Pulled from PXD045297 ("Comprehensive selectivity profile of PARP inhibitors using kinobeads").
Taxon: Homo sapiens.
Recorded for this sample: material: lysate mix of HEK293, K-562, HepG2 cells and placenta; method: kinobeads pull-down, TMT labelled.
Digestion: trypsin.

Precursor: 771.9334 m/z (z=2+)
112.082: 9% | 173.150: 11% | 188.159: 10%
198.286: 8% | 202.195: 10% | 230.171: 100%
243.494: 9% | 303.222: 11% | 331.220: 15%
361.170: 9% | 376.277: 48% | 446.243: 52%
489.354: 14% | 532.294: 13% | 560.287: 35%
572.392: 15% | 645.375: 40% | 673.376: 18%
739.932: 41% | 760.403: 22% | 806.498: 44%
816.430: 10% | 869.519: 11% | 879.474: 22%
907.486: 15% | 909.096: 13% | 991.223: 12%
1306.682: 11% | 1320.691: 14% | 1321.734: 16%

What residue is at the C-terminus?
Lysine [K].

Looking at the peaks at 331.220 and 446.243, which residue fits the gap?
The match is aspartate (D): gap 115.023, residue mass 115.027.

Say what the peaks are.
y1 +K[+229.1629] at 376.277, y2 +L at 489.354, b1 +[+229.1629]-T at 331.220, b2 +D at 446.243, b3 +N at 560.287, b4 +I at 673.376, b5 +S at 760.403, b6 +F at 907.486, y5-CH4SO at 806.498, a1 at 303.222, a3 at 532.294, a4 at 645.375, a6 at 879.474, p-CH4SO 2+ at 739.932, intact tag at 230.171

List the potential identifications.
[+229.1629]-TDNISFM[+15.9949]LK[+229.1629], firm